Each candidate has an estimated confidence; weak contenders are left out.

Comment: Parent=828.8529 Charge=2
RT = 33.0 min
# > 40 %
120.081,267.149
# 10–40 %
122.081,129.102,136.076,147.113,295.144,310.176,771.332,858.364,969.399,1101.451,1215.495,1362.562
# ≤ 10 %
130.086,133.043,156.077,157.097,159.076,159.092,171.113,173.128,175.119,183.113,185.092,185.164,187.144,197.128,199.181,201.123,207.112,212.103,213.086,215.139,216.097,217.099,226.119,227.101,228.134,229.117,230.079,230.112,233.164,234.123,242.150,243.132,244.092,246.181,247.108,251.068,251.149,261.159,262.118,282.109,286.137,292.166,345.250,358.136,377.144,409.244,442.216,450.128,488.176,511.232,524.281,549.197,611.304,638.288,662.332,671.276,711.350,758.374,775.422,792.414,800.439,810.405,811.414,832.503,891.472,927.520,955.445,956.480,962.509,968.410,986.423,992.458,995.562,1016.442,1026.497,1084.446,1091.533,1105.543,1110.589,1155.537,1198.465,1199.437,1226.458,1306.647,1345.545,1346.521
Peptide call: FFFNDQSC[Carbamidomethyl]SDVYK (high, 99%)
Modified residues: carbamidomethylation on C8 | Monoisotopic mass: 1655.6926 Da | Error: -0.8 ppm | Backbone bonds with an ion: 10 of 12 | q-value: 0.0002 | From protein: SUEL-type lectin domain-containing protein (pdam_00018895, A0A3M6UBL7) | Position in protein: 239-251
Annotated peaks:
mz,ion
120.081,imm F
267.149,a2
295.144,b2
129.102,y1-H2O
858.364,y7
136.076,imm Y
1215.495,y10
1362.562,y11
1101.451,y9
147.113,y1
310.176,y2
771.332,y6
969.399,y8-NH3
986.423,y8
611.304,y5
130.086,y1-NH3
262.118,int FN
377.144,int FND
409.244,y3
1198.465,y10-NH3
230.079,int ND
1345.545,y11-NH3
244.092,int DQ
133.043,imm C(cam)
450.128,int SC[Carbamidomethyl]SD
968.410,y8-H2O
442.216,b3
234.123,int FN-CO
671.276,b5
216.097,int QS
358.136,int NDQ
292.166,y2-H2O

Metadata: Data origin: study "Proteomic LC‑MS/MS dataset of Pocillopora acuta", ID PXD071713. This one is from Pocillopora acuta. Experimental condition: material: whole larvae (pool of 10); time: stage 4 settler. Proteolytic enzyme: trypsin. The instrument was Q Exactive HF, and the fragmentation method was HCD.